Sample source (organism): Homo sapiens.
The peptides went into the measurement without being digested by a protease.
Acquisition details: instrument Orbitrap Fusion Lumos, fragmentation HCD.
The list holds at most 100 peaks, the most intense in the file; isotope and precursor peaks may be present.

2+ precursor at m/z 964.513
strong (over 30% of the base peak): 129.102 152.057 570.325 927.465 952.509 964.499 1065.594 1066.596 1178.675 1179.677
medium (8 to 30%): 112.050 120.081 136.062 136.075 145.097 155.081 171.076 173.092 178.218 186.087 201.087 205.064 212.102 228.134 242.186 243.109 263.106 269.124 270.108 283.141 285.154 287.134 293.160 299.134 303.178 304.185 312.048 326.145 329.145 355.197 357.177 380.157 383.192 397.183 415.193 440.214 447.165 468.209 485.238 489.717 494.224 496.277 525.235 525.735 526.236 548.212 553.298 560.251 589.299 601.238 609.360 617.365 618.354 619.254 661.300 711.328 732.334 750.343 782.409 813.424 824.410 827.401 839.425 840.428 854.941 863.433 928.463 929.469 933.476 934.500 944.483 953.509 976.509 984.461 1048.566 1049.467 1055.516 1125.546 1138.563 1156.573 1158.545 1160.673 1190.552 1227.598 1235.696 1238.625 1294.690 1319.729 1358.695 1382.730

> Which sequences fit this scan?
IKAEQPDGLILGM[+15.9949]GGQTAL [98%]

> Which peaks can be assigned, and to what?
  1065.59 b10
  1178.68 b11
  952.51 b9
  570.33 b5
  1066.60 b10 13C
  1179.68 b11 13C
  750.34 y8
  1358.70 y14
  732.33 y8-H2O
  863.43 y9
  383.19 internal PDGL
  609.36 internal PDGLIL
  496.28 internal PDGLI
  1048.57 b10-NH3
  953.51 b9 13C
  329.15 internal AEQ
  839.43 b8
  1382.73 b13
  553.30 b5-NH3
  854.94 b17-NH3²⁺
  304.19 y3
  782.41 b7
  1294.69 y14-CH4SO
  934.50 b9-H2O
  1160.67 b11-H2O
  1235.70 b12
  976.51 y10
  243.11 internal GGQ
  270.11 internal PDG
  242.19 b2
  840.43 b8 13C
  287.13 internal GQT
  269.12 internal GQT-H2O
  618.35 b12²⁺